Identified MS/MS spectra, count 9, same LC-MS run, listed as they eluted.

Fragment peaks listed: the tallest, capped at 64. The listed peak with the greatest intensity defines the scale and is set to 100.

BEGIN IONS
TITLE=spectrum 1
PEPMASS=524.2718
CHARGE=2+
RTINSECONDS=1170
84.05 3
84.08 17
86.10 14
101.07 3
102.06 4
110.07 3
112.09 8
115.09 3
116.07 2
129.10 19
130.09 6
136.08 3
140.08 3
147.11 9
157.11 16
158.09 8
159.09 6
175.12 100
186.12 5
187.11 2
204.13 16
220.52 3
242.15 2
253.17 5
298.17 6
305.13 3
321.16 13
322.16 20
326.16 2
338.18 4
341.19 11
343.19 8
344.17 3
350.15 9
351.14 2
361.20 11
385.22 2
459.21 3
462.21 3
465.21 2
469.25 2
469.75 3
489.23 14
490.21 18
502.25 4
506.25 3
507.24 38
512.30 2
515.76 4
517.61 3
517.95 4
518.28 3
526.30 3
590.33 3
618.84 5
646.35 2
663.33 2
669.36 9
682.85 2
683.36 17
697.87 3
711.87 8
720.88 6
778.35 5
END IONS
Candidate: IRDVQCTGR (0.90)
Modifications: none | Calculated monoisotopic mass: 1046.5291 Da | Intensity explained: 34% | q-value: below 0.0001 | Order not fixed by the main ion series: I1-R2, V4-G8
Matched peaks: 84.05 (imm(Q-NH3)) | 86.10 (imm(L/I)) | 101.07 (imm(Q)) | 112.09 (imm(R-NH3)) | 157.11 (y1-H2O+) | 158.09 (y1-NH3+) | 175.12 (y1+) | 253.17 (b2-NH3+) | 298.17 (b5-NH3++) | 385.22 (b3+) | 459.21 (y8-NH3++) | 515.76 (prec-NH3++) | 663.33 (y6+) | 778.35 (y7+)

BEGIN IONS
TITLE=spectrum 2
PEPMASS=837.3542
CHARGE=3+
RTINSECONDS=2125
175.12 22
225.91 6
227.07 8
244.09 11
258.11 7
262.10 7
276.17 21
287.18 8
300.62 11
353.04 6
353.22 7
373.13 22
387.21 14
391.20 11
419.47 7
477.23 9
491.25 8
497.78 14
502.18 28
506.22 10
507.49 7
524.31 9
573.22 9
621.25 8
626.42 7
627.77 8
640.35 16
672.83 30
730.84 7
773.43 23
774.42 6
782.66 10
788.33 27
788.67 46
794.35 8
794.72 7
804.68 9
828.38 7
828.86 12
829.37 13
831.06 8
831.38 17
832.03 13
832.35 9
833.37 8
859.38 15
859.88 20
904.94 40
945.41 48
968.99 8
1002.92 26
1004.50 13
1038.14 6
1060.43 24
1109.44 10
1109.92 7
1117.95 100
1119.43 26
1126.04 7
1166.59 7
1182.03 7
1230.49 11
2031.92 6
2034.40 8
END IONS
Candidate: FKDDDGDEEDENGVGDAELRER (0.90)
Modifications: none | Calculated monoisotopic mass: 2509.0477 Da | Intensity explained: 52% | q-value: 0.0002 | Order not fixed by the main ion series: G6-D7, E8-D10, E11-D16, A17-E18, L19-E21
Matched peaks: 175.12 (y1+) | 244.09 (int(GDA)) | 276.17 (b2+) | 287.18 (y4++) | 373.13 (int(GDAE)) | 387.21 (y6++) | 391.20 (b3+) | 506.22 (b4+) | 621.25 (b5+) | 672.83 (y12++) | 773.43 (y6+) | 788.33 (y21+++) | 788.67 (y21+++ isotope) | 859.38 (y15++) | 859.88 (y15++ isotope) | 945.41 (y17++) | 1002.92 (y18++) | 1060.43 (y19++) | 1109.44 (y20-NH3++) | 1117.95 (y20++)

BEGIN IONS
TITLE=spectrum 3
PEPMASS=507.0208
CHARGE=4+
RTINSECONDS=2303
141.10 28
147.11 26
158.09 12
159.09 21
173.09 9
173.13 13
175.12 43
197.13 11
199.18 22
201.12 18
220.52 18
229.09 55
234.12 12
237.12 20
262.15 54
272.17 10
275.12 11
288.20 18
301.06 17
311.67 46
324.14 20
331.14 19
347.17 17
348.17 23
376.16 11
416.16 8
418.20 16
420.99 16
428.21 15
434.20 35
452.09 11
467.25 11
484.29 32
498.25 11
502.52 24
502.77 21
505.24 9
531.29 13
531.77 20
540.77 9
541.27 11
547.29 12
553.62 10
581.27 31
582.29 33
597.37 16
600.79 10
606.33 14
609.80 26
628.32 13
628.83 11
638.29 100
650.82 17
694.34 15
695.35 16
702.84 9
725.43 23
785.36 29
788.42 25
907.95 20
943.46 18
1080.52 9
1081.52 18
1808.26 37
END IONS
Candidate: RIVDLQHTEVPDAYRGR (0.99)
Modifications: none | Calculated monoisotopic mass: 2024.0552 Da | Intensity explained: 22% | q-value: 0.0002 | Order not fixed by the main ion series: R1-D4, V10-D12, A13-G16
Matched peaks: 158.09 (y1-NH3+) | 175.12 (y1+) | 311.67 (y5++) | 467.25 (y8++) | 484.29 (b4+) | 502.52 (prec-H2O++++) | 502.77 (prec-NH3++++) | 531.77 (y9++) | 582.29 (y10++) | 597.37 (b5+) | 650.82 (y11++) | 725.43 (b6+)

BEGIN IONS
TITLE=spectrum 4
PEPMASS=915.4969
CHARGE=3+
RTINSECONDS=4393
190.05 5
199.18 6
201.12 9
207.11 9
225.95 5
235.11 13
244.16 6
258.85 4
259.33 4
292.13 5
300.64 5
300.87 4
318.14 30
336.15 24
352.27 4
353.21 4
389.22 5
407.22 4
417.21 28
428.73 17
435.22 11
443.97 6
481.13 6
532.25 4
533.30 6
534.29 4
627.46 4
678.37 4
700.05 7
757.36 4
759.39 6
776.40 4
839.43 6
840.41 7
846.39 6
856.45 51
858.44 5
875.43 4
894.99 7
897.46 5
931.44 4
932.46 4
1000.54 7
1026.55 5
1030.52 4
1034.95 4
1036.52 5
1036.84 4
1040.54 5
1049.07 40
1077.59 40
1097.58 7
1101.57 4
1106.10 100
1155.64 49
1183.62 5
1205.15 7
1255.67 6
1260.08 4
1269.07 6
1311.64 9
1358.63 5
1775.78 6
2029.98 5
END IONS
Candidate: AYTVVGGPPGGPPVRELAAVPPELTGSR (0.90)
Modifications: none | Calculated monoisotopic mass: 2743.4657 Da | Intensity explained: 72% | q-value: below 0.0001 | Order not fixed by the main ion series: A1-Y2, P9-G11, P12-L17, A19-V20, P22-E23, L24-R28
Matched peaks: 201.12 (int(TV)) | 207.11 (a2+) | 235.11 (b2+) | 318.14 (b3-H2O+) | 336.15 (b3+) | 407.22 (a4+) | 417.21 (b4-H2O+) | 428.73 (y8++) | 435.22 (b4+) | 533.30 (y5+) | 534.29 (b5+) | 759.39 (y7+) | 839.43 (y8-NH3+) | 856.45 (y8+) | 894.99 (y17++) | 1000.54 (y20++) | 1026.55 (y10+) | 1040.54 (y21-NH3++) | 1049.07 (y21++) | 1077.59 (y22++) | 1097.58 (y11+) | 1106.10 (y23++) | 1155.64 (y24++) | 1205.15 (y25++) | 1255.67 (y26++)

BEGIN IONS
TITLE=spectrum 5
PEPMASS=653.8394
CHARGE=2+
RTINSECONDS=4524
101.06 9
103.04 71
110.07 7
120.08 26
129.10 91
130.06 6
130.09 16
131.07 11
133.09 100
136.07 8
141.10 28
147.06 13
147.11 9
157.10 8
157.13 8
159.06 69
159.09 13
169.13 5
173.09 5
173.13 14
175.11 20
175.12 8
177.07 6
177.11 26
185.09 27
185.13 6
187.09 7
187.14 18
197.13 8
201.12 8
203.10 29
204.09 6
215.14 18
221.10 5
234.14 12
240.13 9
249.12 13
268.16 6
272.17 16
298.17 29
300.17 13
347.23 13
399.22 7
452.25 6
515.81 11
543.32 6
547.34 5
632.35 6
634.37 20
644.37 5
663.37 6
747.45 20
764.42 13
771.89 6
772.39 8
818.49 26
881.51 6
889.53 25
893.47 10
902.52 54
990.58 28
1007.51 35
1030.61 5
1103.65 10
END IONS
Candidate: LWNETVELFR (0.90)
Modifications: none | Calculated monoisotopic mass: 1305.6717 Da | Intensity explained: 12% | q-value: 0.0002 | Order not fixed by the main ion series: L1-W2, V6-F9
Matched peaks: 120.08 (imm(F)) | 159.09 (imm(W)) | 175.12 (y1+) | 272.17 (a2+) | 300.17 (b2+) | 663.37 (y5+) | 764.42 (y6+) | 893.47 (y7+) | 1007.51 (y8+)

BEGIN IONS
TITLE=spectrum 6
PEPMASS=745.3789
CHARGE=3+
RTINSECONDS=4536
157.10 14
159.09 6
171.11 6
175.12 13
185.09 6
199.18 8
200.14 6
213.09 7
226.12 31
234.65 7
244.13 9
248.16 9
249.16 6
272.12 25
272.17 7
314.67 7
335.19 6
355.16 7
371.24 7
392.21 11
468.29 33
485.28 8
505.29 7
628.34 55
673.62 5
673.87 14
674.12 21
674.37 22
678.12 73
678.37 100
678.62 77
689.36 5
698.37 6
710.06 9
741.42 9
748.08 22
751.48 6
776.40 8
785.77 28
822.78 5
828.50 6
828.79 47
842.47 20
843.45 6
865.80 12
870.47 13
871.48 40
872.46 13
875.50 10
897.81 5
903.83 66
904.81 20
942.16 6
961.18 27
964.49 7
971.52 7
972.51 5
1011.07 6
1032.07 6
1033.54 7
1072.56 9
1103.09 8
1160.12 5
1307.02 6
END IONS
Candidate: WLKDDVLYETETLPNLER (0.90)
Modifications: none | Calculated monoisotopic mass: 2233.1267 Da | Intensity explained: 14% | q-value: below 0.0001 | Order not fixed by the main ion series: W1-L7, P14-E17
Matched peaks: 159.09 (imm(W)) | 175.12 (y1+) | 272.17 (a2+) | 314.67 (y5++) | 628.34 (y5+) | 741.42 (y6+) | 842.47 (y7+) | 870.47 (b7+) | 971.52 (y8+) | 1033.54 (b8+) | 1072.56 (y9+)

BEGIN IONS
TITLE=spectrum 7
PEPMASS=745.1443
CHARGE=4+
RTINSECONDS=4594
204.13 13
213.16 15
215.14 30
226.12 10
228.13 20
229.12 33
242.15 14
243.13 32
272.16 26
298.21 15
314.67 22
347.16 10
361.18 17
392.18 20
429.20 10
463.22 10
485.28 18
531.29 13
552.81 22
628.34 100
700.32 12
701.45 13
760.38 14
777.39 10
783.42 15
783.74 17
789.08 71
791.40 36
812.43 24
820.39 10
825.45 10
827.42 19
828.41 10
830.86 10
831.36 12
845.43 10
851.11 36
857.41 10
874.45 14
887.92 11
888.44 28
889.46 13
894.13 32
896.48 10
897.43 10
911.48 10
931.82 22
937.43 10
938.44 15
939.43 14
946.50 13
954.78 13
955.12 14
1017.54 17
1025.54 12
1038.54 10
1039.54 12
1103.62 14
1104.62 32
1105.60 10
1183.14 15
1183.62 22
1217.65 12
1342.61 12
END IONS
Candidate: AIIEADPLTTTREVAEELNVNHSTVVR (0.90)
Modifications: none | Calculated monoisotopic mass: 2976.5516 Da | Intensity explained: 22% | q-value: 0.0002 | Order not fixed by the main ion series: A1-I2, P7-T10, T11-V20, N21-R27
Matched peaks: 298.21 (b3+) | 429.20 (int(IEAD)) | 789.08 (y21+++) | 812.43 (y7+) | 827.42 (y22+++) | 851.11 (y23+++) | 894.13 (y24+++) | 931.82 (y25+++) | 1025.54 (b10+) | 1183.14 (y21++)
Probable co-eluting peptide: DLYANTVLSGGTTM(ox)YPGIADR, charge 3, m/z 744.36; its peaks: 229.12 (b2+) | 361.18 (y3+) | 392.18 (b3+) | 463.22 (b4+) | 531.29 (y5+) | 628.34 (y6+) | 791.40 (y7+) | 938.44 (y8+)

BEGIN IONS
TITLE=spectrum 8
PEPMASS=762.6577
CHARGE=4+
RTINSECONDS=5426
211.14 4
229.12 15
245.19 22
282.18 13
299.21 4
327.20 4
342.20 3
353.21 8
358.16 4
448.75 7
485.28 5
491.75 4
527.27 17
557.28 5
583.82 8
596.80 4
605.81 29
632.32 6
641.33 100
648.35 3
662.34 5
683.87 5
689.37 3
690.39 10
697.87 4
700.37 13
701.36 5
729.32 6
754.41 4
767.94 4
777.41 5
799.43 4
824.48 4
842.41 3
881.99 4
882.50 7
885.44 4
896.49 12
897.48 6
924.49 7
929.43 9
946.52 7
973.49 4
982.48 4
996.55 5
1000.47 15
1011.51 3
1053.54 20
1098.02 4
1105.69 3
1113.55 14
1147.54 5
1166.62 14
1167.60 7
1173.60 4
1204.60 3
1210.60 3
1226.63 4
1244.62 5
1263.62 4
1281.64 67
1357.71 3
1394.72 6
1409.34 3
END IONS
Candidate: GVGIISEGNETVEDIAARLNIPVSQVNPR (0.90)
Modifications: none | Calculated monoisotopic mass: 3046.6047 Da | Intensity explained: 13% | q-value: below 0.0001 | Order not fixed by the main ion series: G1-I4, I5-V12, A16-I21, S24-Q25, V26-R29
Matched peaks: 299.21 (a4+) | 327.20 (b4+) | 448.75 (y8++) | 485.28 (y4+) | 700.37 (y6+) | 767.94 (y14++) | 799.43 (y7+) | 824.48 (y15++) | 881.99 (y16++) | 882.50 (y16++ isotope) | 896.49 (y8+) | 946.52 (y17++) | 1011.51 (b20-NH3++)

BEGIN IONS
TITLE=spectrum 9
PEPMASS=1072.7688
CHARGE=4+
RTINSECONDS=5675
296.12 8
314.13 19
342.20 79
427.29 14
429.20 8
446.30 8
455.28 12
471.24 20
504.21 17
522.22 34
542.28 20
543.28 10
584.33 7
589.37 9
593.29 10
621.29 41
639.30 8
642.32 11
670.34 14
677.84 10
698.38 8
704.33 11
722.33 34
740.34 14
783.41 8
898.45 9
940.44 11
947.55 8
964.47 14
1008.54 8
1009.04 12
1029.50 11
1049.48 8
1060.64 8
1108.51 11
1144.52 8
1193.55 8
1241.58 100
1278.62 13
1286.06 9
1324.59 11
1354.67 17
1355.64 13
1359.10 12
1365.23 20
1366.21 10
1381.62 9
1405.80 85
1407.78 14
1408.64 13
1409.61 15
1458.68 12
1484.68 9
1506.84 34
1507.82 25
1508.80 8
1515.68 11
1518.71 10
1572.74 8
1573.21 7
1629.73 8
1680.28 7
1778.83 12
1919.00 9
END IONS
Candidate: IDLIEAGAFTNLDVVFM(ox)AHPSQENAAYLPDMAEHDVTVK (0.90)
Modifications: oxidation on M17 | Calculated monoisotopic mass: 4287.0504 Da | Intensity explained: 39% | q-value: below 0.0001 | Order not fixed by the main ion series: I1-L3, A6-A8, F9-L12, D13-V14, F16-Y27, A32-E33, H34-D35, V36-K39
Matched peaks: 342.20 (b3+) | 427.29 (a4+) | 446.30 (y4+) | 455.28 (b4+) | 471.24 (int(DLIE)) | 584.33 (b5+) | 621.29 (y11++) | 677.84 (y12++) | 698.38 (y6+) | 783.41 (b8+) | 898.45 (y8+) | 1029.50 (y9+) | 1144.52 (y10+) | 1241.58 (y11+) | 1278.62 (y35+++) | 1354.67 (y12+) | 1359.10 (y24++) | 1408.64 (y25++) | 1458.68 (b27-H2O++) | 1515.68 (y27++)
Probable co-eluting peptide: EPPTDVTPTFLTTGVLSTLR, charge 2, m/z 1073.07; its peaks: 589.37 (y5+) | 639.30 (b6+) | 740.34 (b7+) | 947.55 (y9+) | 1060.64 (y10+) | 1405.80 (y13+) | 1506.84 (y14+)

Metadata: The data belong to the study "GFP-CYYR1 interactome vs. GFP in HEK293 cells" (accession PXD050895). The sample was taken from Homo sapiens. The study asks which proteins interact with the previously uncharacterised protein CYYR1. HEK293 cells were transfected with GFP-CYYR1 or GFP alone, and lysates were purified on GFP-Trap resin and compared by label-free quantitative proteomics, with five biological replicates per condition. Sample details: strain: HEK293; material: cell lysate; extract: GFP-Trap affinity pull-down. Peptides were generated by digestion with trypsin. Fragment spectra were generated by HCD and measured on Q Exactive HF-X.